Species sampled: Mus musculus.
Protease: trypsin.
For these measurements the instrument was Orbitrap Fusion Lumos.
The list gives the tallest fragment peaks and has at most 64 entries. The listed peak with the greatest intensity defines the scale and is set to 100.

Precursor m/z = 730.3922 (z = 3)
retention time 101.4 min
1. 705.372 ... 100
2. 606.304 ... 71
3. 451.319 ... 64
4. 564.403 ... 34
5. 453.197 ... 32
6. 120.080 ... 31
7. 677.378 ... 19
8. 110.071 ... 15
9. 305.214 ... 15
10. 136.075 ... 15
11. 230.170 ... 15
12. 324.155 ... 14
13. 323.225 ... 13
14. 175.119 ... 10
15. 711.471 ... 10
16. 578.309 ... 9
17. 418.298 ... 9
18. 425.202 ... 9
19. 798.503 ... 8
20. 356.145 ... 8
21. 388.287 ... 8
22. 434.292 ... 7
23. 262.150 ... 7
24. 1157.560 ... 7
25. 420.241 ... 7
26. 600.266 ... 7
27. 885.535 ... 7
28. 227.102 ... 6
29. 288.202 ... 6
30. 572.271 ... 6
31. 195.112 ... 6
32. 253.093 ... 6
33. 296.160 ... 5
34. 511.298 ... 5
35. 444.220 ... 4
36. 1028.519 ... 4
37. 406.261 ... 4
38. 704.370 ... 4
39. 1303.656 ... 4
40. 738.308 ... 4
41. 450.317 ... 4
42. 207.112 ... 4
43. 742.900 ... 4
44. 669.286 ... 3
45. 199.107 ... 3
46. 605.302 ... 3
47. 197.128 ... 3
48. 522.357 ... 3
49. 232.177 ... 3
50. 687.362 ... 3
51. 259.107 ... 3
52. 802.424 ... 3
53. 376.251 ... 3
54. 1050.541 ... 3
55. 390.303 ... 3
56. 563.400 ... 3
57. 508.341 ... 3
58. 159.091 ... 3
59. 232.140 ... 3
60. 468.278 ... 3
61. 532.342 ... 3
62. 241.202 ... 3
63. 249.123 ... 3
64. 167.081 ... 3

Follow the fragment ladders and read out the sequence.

Charge 3+ and m/z 730.3922 put the neutral mass of the precursor at 2188.155 Da.

y series, read from the C-terminus, beginning at water plus a proton (19.018):
y1 451.319: +432.301 = K(+304.21)
y2 564.403: +113.084 = L/I
y3 711.471: +147.068 = F
y4 798.503: +87.032 = S
y5 885.535: +87.032 = S
Delta mass, final y ion to intact peptide (MH+): 1303.63 = a stretch that the mass alone does not identify

b ions in order from the N-terminus, measured from a proton (1.007):
b1 420.241: +419.234 = D with the terminal +304.21
b? 606.304: +186.063 = perhaps W, or A + D, or E + G (order unknown)
b? 705.372: +99.068 = V
b? 802.424: +97.052 = P
b? 1028.519: +226.095 = perhaps E + P (order unknown)
b? 1157.560: +129.041 = E

b 1157.560 plus y 885.535 differs from the neutral mass plus two protons by 147.07 = F

Sequence with mass gaps: [TMTpro]-D[186.063 Da]VP[226.095 Da]EFSSFLK[TMTpro]. Mass does not tell L from I, so L stands for either.

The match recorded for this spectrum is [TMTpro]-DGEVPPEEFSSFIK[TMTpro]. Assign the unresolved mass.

Gap 186.063 -> GE (186.064)
Gap 226.095 -> PE (226.095)
Its calculated mass is 2188.155 Da, and the precursor gives 2188.155.

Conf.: high, 99%
Fragment ions:
mz,ion
451.32,y1
564.40,y2
711.47,y3
798.50,y4
885.54,y5
742.90,y10(2+)
420.24,b1
606.30,b3
705.37,b4
802.42,b5
1028.52,b7
1157.56,b8
434.29,y1-NH3
687.36,b4-H2O
578.31,a3
677.38,a4
195.11,int PP
197.13,int VP
199.11,int PE-CO
227.10,int PE
324.16,int PPE
356.15,int PEE
453.20,int PPEE
600.27,int PPEEF
120.08,immonium F
305.21,whole tag